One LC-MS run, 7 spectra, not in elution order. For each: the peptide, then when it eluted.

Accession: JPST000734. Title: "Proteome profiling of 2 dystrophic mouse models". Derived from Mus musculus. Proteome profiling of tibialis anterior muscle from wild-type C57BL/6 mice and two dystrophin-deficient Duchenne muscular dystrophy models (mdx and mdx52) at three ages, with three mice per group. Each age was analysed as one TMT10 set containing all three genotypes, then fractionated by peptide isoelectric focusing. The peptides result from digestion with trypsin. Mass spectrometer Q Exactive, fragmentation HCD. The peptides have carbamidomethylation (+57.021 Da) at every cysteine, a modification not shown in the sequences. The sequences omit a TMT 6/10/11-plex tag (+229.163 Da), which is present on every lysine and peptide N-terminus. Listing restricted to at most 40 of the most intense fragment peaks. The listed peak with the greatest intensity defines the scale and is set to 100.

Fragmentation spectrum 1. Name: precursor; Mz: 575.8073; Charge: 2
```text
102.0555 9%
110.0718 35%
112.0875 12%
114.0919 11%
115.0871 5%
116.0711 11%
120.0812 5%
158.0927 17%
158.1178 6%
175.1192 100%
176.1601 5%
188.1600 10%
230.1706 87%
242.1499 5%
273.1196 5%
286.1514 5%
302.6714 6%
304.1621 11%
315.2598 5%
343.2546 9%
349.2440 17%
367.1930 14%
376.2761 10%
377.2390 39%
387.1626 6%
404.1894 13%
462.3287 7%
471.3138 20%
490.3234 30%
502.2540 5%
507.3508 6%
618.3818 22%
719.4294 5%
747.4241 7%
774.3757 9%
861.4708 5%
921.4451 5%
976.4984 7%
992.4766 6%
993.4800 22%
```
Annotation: E immonium 102.0555; R-NH3 immonium 112.0875; F immonium 120.0812; y1-NH3 158.0927; y1 175.1192; cleaved tag 230.1706; internal LQ 242.1499; y2-NH3 273.1196; a1 349.2440; b1 377.2390; y3-NH3 387.1626; y3 404.1894; a2 462.3287; b2 490.3234; b3 618.3818; a4 719.4294; b4 747.4241; y6 774.3757; b5 861.4708; b6 976.4984
Putative IDs:
1. FLQENDR (very high, 99%)
Recorded at 30.8 min

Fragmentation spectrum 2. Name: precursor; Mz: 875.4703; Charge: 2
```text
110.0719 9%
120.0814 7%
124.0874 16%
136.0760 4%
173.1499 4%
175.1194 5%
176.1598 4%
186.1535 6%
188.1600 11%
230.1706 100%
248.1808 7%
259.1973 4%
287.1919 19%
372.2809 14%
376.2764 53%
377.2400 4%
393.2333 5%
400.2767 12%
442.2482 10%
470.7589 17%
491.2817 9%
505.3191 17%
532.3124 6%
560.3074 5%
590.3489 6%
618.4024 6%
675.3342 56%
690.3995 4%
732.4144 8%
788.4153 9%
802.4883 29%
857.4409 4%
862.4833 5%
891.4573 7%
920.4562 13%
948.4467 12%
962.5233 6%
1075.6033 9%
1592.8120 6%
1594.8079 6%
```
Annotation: cleaved tag 230.1706; a1 259.1973; b1 287.1919; a2 372.2809; y1 376.2764; y5-NH3++ 393.2333; b2 400.2767; y2 505.3191; a3 532.3124; b3 560.3074; y3 618.4024; b4 675.3342; b5 788.4153; y5 802.4883; a6 920.4562; b6 948.4467; y6 962.5233; y7 1075.6033
Putative IDs:
1. GLCDLCPSLEK (very high, 99%)
Recorded at 47.9 min

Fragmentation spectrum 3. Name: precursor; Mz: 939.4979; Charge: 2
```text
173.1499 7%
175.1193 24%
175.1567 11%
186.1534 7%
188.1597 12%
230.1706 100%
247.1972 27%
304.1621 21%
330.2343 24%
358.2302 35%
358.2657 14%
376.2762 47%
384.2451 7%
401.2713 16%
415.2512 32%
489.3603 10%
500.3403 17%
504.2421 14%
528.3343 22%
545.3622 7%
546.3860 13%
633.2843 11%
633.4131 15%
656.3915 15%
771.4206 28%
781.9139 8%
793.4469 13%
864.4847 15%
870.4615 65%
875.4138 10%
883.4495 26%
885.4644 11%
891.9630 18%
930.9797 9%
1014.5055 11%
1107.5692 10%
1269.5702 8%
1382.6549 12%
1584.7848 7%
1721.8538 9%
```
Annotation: cleaved tag 230.1706; a1 330.2343; b1 358.2302; y1-H2O 358.2657; y1 376.2762; b2 415.2512; y2 489.3603; a3 500.3403; b3 528.3343; y3 546.3860; y4 633.4131; b4 656.3915; b5 771.4206; y5 793.4469; y6 864.4847; b6 885.4644; parent-NH3++ 930.9797; b7 1014.5055; y8 1107.5692
Putative IDs:
1. QGLQDNEACSGLK (very high, 99%)
Recorded at 32.2 min

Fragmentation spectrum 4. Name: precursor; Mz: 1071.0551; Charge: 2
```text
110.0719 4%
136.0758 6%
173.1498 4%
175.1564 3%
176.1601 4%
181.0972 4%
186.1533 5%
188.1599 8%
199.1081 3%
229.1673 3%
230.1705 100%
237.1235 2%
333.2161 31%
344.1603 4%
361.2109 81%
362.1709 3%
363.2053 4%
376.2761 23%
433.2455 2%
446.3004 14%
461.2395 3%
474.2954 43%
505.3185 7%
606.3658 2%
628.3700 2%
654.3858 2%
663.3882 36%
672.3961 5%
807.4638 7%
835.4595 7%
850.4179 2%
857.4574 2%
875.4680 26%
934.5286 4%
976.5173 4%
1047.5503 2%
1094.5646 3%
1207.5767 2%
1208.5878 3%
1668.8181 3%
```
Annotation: Y immonium 136.0758; internal PT-H2O 181.0972; internal PT 199.1081; cleaved tag 230.1705; a1 333.2161; internal PTY-H2O 344.1603; b1 361.2109; internal PTY 362.1709; y1 376.2761; a2 446.3004; internal PTYV 461.2395; b2 474.2954; y2 505.3185; y3 606.3658; b4-H2O 654.3858; y4 663.3882; b4 672.3961; a5 807.4638; b5 835.4595; y6-H2O 857.4574; y6 875.4680; b6 934.5286; y7 976.5173; y8 1047.5503; b7 1094.5646; y9 1207.5767; y9 isotope 1208.5878
Putative IDs:
1. MLPTYVCATPDGTEK (very high, 99%)
Recorded at 48.5 min

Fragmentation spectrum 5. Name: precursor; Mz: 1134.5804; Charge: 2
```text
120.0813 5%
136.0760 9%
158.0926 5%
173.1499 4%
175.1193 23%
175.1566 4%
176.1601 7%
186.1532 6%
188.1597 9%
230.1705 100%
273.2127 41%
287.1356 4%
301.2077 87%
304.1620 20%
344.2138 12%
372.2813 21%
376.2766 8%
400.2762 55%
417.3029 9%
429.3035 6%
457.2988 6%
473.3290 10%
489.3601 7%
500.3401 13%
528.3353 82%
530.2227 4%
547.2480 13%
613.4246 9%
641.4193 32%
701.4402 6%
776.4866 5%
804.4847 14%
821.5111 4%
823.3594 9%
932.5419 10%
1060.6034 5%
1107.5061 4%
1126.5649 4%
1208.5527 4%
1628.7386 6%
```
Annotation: F immonium 120.0813; Y immonium 136.0760; y1-NH3 158.0926; y1 175.1193; cleaved tag 230.1705; a1 273.2127; y2-NH3 287.1356; b1 301.2077; y2 304.1620; a2 372.2813; b2 400.2762; a3 500.3401; b3 528.3353; y4-NH3 530.2227; y4 547.2480; a4 613.4246; b4 641.4193; a5 776.4866; b5 804.4847; y6 823.3594; b6 932.5419; b7 1060.6034; y9 1107.5061; y10 1208.5527
Putative IDs:
1. AVQLYQQTANVFENEER (very high, 99%)
Recorded at 50.3 min

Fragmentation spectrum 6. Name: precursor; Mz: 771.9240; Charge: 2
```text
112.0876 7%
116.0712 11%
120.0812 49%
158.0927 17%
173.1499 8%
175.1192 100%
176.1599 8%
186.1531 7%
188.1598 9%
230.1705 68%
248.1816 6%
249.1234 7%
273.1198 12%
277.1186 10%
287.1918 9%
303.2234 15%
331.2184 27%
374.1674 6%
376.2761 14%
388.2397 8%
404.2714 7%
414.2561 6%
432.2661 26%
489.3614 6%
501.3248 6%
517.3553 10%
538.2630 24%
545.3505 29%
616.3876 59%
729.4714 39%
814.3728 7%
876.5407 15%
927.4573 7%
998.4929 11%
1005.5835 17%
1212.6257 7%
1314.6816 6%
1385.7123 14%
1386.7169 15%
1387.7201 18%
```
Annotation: R-NH3 immonium 112.0876; F immonium 120.0812; y1-NH3 158.0927; y1 175.1192; cleaved tag 230.1705; internal FT 249.1234; y2-NH3 273.1198; internal FE 277.1186; a1 303.2234; b1 331.2184; y3-NH3 374.1674; a2 404.2714; b2-H2O 414.2561; b2 432.2661; a3 517.3553; y4 538.2630; b3 545.3505; b4 616.3876; b5 729.4714; y6 814.3728; b6 876.5407; y7 927.4573; y8 998.4929; b7 1005.5835; y10 1212.6257
Putative IDs:
1. TTLALFEFTDR (very high, 99%)
Recorded at 56.6 min

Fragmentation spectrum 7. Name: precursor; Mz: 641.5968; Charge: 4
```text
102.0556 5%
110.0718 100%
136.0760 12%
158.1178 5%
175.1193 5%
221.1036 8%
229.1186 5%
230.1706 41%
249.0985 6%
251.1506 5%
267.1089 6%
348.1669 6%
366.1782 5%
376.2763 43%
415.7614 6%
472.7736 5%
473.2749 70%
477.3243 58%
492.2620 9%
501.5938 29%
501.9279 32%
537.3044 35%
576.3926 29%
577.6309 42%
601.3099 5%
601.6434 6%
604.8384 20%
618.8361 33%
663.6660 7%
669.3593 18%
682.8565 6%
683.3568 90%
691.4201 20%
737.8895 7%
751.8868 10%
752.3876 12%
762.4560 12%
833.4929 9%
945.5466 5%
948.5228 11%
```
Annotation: E immonium 102.0556; H immonium 110.0718; Y immonium 136.0760; internal LD 229.1186; cleaved tag 230.1706; internal EH-H2O 249.0985; internal HL 251.1506; internal EH 267.1089; internal HLD 366.1782; y1 376.2763; b3++ 415.7614; b4++ 473.2749; y2 477.3243; b8+++ 501.5938; b8+++ isotope 501.9279; b5++ 537.3044; y3 576.3926; b10+++ 577.6309; b11+++ 601.3099; b11+++ isotope 601.6434; b6++ 618.8361; b7++ 683.3568; y4 691.4201; b8++ 751.8868; b8++ isotope 752.3876; y5 762.4560; y6 833.4929; b4 945.5466; y7 948.5228
Putative IDs:
1. NKEDQYEHLDAADVTK (very high, 99%)
Recorded at 32.6 min